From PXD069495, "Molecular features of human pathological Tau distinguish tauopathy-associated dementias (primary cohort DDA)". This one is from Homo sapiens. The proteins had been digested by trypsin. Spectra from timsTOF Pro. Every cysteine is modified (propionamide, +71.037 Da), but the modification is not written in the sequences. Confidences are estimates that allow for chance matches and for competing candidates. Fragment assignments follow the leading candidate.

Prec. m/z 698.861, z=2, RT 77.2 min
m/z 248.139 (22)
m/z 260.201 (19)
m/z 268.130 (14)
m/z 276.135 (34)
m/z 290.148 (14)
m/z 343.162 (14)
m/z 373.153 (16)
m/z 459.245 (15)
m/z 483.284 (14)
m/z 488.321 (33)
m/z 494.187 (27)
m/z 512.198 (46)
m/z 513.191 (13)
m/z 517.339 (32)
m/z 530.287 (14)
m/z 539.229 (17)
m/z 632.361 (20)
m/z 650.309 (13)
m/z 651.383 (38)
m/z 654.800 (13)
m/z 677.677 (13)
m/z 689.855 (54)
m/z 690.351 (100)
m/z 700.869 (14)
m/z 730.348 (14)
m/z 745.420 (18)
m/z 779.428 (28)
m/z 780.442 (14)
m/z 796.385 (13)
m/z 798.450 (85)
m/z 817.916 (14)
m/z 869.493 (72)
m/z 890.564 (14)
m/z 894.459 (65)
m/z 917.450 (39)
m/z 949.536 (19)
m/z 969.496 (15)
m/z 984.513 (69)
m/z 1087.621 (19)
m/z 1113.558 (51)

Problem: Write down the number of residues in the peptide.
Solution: 12 amino acid residues.

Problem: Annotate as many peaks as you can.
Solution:
a2+	248.14
y2+	260.20
b2+	276.14
int NID	343.16
b3-NH3+	373.15
y5+	517.34
y6+	632.36
parent-H2O++	689.86
parent-NH3++	690.35
y7+	779.43
y8+	894.46

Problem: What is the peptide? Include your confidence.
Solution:
1. QFNIDFDTGVLK, 0.99